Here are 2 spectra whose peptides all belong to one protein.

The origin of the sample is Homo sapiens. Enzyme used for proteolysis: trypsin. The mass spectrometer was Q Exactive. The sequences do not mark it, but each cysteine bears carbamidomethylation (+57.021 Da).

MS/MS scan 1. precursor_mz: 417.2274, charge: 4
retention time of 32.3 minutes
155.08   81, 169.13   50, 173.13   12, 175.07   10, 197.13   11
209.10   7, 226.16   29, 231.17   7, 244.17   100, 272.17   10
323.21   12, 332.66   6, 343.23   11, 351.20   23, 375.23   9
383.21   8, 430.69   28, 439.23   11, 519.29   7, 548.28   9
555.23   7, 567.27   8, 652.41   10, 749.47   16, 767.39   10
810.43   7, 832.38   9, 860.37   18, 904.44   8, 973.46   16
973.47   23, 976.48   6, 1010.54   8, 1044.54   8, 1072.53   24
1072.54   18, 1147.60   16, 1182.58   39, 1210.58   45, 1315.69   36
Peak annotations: 155.08 -> b2, 169.13 -> internal PV-CO, 197.13 -> internal PV, 209.10 -> internal AH, 226.16 -> y2-H2O, 244.17 -> y2, 323.21 -> a4, 343.23 -> y3, 351.20 -> b4, 383.21 -> y10+++, 439.23 -> y12+++, 519.29 -> b6, 810.43 -> y7, 1010.54 -> y9, 1147.60 -> y10, 1182.58 -> a12, 1210.58 -> b12, 1315.69 -> y12
Call: PGPVPAHSLCGHLVPK, 99%

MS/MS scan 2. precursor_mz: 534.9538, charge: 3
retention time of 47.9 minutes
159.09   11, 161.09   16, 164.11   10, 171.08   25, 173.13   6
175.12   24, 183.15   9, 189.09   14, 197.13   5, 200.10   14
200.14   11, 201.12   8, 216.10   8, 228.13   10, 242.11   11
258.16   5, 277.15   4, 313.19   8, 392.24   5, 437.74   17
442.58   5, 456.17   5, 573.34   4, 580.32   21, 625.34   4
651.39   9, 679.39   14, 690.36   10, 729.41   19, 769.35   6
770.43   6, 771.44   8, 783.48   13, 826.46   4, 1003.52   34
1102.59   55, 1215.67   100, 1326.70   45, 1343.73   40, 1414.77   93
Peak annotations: 161.09 -> a2, 171.08 -> b2-H2O, 175.12 -> y1, 189.09 -> b2, 200.10 -> internal AQ, 242.11 -> b3-H2O, 313.19 -> internal AQL, 437.74 -> y7++, 1003.52 -> y8, 1102.59 -> y9, 1215.67 -> y10, 1326.70 -> y11-NH3, 1343.73 -> y11, 1414.77 -> y12
Call: STAQLVEATEELRR, 99%

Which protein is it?
Laminin subunit beta-2 (LAMB2, P55268).